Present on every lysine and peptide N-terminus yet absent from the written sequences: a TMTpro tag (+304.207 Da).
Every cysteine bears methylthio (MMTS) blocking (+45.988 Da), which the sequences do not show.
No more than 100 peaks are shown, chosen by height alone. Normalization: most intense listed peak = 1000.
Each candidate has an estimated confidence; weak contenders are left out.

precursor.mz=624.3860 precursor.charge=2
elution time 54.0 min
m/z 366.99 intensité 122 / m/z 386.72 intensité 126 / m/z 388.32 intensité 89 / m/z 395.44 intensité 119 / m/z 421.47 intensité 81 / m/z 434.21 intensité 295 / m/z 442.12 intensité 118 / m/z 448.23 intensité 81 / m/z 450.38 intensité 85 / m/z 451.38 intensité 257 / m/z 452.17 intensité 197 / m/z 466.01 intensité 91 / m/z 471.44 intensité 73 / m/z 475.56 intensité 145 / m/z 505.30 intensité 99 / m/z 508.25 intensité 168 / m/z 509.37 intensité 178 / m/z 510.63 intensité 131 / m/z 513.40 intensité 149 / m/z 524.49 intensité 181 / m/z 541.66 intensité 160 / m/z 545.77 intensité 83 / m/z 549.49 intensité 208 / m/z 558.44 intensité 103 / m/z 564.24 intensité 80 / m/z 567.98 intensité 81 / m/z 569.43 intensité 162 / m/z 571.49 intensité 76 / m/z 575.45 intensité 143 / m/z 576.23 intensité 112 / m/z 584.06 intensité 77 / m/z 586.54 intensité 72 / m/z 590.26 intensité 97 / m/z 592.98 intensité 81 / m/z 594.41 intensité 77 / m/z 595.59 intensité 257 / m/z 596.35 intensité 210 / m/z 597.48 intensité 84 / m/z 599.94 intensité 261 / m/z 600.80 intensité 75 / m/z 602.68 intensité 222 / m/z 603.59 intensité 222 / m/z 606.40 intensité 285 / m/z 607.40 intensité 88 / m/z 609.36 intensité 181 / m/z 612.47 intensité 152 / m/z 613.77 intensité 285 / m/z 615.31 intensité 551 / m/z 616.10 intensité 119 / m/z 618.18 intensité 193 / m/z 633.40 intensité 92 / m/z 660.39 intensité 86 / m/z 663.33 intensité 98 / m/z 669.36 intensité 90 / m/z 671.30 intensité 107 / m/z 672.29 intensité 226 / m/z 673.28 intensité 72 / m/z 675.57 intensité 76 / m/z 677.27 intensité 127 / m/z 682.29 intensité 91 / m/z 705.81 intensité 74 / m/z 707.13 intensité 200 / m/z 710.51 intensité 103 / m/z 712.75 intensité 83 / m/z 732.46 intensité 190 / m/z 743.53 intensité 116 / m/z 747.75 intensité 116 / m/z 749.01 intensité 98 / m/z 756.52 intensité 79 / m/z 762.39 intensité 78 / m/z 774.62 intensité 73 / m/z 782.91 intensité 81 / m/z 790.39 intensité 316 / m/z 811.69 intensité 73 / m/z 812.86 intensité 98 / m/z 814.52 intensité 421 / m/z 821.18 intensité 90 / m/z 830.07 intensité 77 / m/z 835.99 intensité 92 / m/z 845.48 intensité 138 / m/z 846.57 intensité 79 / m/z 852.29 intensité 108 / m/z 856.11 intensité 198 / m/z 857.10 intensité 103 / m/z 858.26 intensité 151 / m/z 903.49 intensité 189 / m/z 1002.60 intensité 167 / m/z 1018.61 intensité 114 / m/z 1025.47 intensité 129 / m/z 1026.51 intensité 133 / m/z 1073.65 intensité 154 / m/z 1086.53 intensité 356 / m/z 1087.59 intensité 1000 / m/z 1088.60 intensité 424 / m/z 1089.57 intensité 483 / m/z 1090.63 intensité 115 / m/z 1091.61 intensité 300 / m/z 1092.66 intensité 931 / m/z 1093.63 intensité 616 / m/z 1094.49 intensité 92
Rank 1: EAATLLVAR
ID confidence: 0.90
Modifications: only the fixed ones
Monoisotopic mass: 1246.7570 Da
Precursor error: +0.4 ppm
Bond coverage: 8 of 8
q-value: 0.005
Protein match: NHS-like protein 2 (NHSL2, Q5HYW2)
Protein's organism: Homo sapiens
Observed mass: 1246.757 Da
Order not shown by the fragments: none
Peak labels:
y5 571.49
y6 672.29
y7 743.53
y8 814.52
b1 434.21
b2 505.30
b4 677.27
b5 790.39
b6 903.49
b7 1002.60
b8 1073.65
a5 762.39
prec-18^2 615.31
y6 isotope 673.28

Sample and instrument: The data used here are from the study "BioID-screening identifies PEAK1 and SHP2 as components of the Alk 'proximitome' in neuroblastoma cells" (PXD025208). Organism: Homo sapiens. Conditions of this sample: strain: neuroblastoma cell line expressing inducible ALK-BirA*; material: cells; extract: streptavidin pull-down of biotinylated proteins. Proteolysis: trypsin. Recorded with CID fragmentation (instrument: Orbitrap Fusion Lumos). MS2 resolution: low (0.5 m/z tolerance).